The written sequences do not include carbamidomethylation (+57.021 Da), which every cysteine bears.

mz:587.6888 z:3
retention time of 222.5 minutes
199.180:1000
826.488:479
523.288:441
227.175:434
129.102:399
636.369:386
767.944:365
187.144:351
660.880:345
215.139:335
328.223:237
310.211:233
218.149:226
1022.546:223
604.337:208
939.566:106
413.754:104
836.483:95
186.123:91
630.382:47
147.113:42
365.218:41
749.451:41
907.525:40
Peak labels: [(147.113, "y1 +K"), (218.149, "y2 +A"), (365.218, "y3 +F"), (523.288, "y5 +SA"), (636.369, "y6 +L"), (749.451, "y7 +L"), (836.483, "y8 +S"), (907.525, "y9 +A"), (1022.546, "y10 +D"), (604.337, "y12(2+) +GK"), (660.880, "y13(2+) +L"), (767.944, "y15(2+) +TI"), (227.175, "b2 +LL"), (328.223, "b3 +T"), (129.102, "y1-18"), (310.211, "b3-18"), (199.180, "a2"), (186.123, "int GK"), (187.144, "int LT-28"), (215.139, "int LT")]
Top candidate: LLTILGKDASLLSAFAK
Confidence in the match: 99%
Modified residues: none | Elemental formula: C82H141N19O23 | Theoretical neutral mass: 1760.0448 Da | Precursor mass error: -0.1 ppm | Bond coverage: 13 of 16 | From protein: Cell division protein FtsZ (ftsZ, Q59692) | Position in protein: 169-185 | Organism: Pseudomonas putida | Precursor neutral mass: 1760.045 Da

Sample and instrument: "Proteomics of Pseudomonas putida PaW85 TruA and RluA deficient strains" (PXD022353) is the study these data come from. The material is from Pseudomonas putida KT2440. Sample conditions: strain: PaW85 (KT2440 isogenic); material: whole cells; genotype: wild type; medium: M9 glucose + casamino acids; time: mid-log phase. Enzymatic digestion was performed using trypsin. Measurements were performed with LTQ Orbitrap XL as the instrument.